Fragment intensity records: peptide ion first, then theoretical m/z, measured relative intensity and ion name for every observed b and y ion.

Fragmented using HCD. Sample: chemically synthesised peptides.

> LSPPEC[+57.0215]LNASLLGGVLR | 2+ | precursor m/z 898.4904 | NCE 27
749.91 30 [y14^2]
798.43 999 [y15^2]
814.51 10 [y8]
841.95 20 [y16^2]
999.59 20 [y10]
1272.71 10 [y12]
1498.80 30 [y14]

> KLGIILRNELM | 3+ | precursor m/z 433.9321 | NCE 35
150.06 999 [y1]
242.19 80 [b2]
263.14 30 [y2]
299.21 30 [b3]
397.78 40 [b7^2]
412.29 150 [b4]
454.81 130 [b8^2]
519.33 749 [b9^2]
525.38 50 [b5]
575.87 70 [b10^2]
662.33 30 [y5]
775.41 30 [y6]
1037.65 50 [b9]

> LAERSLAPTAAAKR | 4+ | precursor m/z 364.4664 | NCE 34
175.12 566 [y1]
185.13 84 [b2]
187.63 36 [y3^2]
223.15 156 [y4^2]
238.81 24 [y7^3]
258.67 108 [y5^2]
279.16 24 [b5^2]
300.19 48 [y9^3]
303.21 156 [y2]
309.19 48 [y6^2]
335.70 24 [b6^2]
357.72 433 [y7^2]
371.22 12 [b7^2]
374.25 457 [y3]
393.24 24 [y8^2]
445.29 831 [y4]
447.92 24 [y13^3]
470.27 24 [b4]
516.33 999 [y5]
557.30 795 [b5]
617.37 855 [y6]
670.39 72 [b6]
671.38 24 [y13^2]
714.43 325 [y7]
741.43 96 [b7]
785.46 12 [y8]

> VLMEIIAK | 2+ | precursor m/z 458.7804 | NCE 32
147.11 90 [y1]
213.16 270 [b2]
218.15 270 [y2]
331.23 280 [y3]
344.20 10 [b3]
352.70 10 [y6^2]
409.25 20 [y7^2]
444.32 180 [y4]
473.24 20 [b4]
573.36 230 [y5]
704.40 999 [y6]
817.49 320 [y7]

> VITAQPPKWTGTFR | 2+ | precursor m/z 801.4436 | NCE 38
175.12 90 [y1]
213.16 310 [b2]
314.21 170 [b3]
322.19 20 [y2]
385.24 50 [b4]
423.24 20 [y3]
448.24 40 [y7^2]
480.26 60 [y4]
496.77 100 [y8^2]
513.30 20 [b5]
545.30 340 [y9^2]
581.30 120 [y5]
695.37 10 [y12^2]
767.38 210 [y6]
895.48 80 [y7]
992.53 350 [y8]
1089.58 999 [y9]
1217.64 70 [y10]
1288.68 80 [y11]
1389.73 110 [y12]

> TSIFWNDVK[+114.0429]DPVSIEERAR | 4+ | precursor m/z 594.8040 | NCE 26
175.12 10 [y1]
189.09 250 [b2]
266.15 20 [y4^2]
302.17 60 [b3]
352.86 30 [y9^3]
387.22 10 [y6^2]
430.73 40 [y7^2]
449.24 30 [b4]
471.92 70 [y11^3]
480.27 10 [y8^2]
504.94 80 [y12^3]
528.79 460 [y9^2]
543.28 30 [y13^3]
581.30 120 [y14^3]
586.31 320 [y10^2]
635.32 20 [b5]
643.33 490 [y15^3]
692.35 999 [y16^3]
707.38 390 [y11^2]
711.02 10 [b17^3]
730.04 480 [y17^3]
749.36 10 [b6]
756.91 120 [y12^2]
759.05 140 [y18^3]
814.42 180 [y13^2]
864.39 40 [b7]
871.45 400 [y14^2]
964.48 230 [y15^2]
1038.02 70 [y16^2]
1056.58 10 [y9]

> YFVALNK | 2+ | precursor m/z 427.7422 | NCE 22
147.11 20 [y1]
261.16 50 [y2]
272.68 10 [y5^2]
311.14 400 [b2]
346.21 20 [y6^2]
374.24 60 [y3]
410.21 50 [b3]
445.28 260 [y4]
481.24 10 [b4]
544.35 999 [y5]
691.41 240 [y6]

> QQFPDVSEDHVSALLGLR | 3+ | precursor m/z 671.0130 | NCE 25
257.12 70 [b2]
345.22 10 [y3]
404.19 30 [b3]
483.30 30 [y9^2]
540.81 20 [y10^2]
571.39 10 [y5]
605.33 20 [y11^2]
642.43 10 [y6]
648.85 190 [y12^2]
698.38 140 [y13^2]
729.46 110 [y7]
755.90 100 [y14^2]
804.42 999 [y15^2]
828.53 50 [y8]
877.96 430 [y16^2]
965.59 10 [y9]